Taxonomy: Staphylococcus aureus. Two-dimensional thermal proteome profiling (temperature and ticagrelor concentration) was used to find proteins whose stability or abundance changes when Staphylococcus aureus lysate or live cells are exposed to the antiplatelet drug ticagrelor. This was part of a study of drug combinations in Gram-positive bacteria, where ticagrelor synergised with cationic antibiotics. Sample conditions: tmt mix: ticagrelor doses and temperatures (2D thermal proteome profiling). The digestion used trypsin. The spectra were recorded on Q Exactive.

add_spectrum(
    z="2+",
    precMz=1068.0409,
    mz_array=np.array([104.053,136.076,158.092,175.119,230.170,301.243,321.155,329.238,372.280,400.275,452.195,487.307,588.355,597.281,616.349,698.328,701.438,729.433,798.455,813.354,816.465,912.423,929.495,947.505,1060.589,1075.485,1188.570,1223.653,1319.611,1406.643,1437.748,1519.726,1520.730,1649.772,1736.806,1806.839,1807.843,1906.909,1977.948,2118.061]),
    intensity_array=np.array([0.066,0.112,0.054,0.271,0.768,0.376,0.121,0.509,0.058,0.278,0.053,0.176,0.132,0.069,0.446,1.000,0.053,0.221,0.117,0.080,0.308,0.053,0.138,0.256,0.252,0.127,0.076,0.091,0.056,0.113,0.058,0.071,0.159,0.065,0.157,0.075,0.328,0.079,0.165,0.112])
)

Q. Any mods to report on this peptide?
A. Yes, modified as follows: a TMT 6/10/11-plex tag on the N-terminus.

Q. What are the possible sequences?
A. (tmt)-VASELSMIYVDTGAMYR
Reliability: 99%

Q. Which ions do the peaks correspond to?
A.
Imm-M 104.053
Imm-Y 136.076
y1-NH3 158.092
y1 175.119
tag ion 230.170
a1 301.243
y2-NH3 321.155
b1 329.238
a2 372.280
b2 400.275
y3-NH3 452.195
b3 487.307
a4 588.355
y5 597.281
b4 616.349
y6 698.328
a5 701.438
b5 729.433
b6-H2O 798.455
y7 813.354
b6 816.465
y8 912.423
b7-H2O 929.495
b7 947.505
b8 1060.589
y9 1075.485
y10 1188.570
b9 1223.653
y11 1319.611
y12 1406.643
b11 1437.748
y13 1519.726
y16 1806.839

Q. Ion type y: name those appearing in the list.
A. y1, y5, y6, y7, y8, y9, y10, y11, y12, y13 and y16.

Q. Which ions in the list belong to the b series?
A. b1, b2, b3, b4, b5, b6, b7, b8, b9 and b11.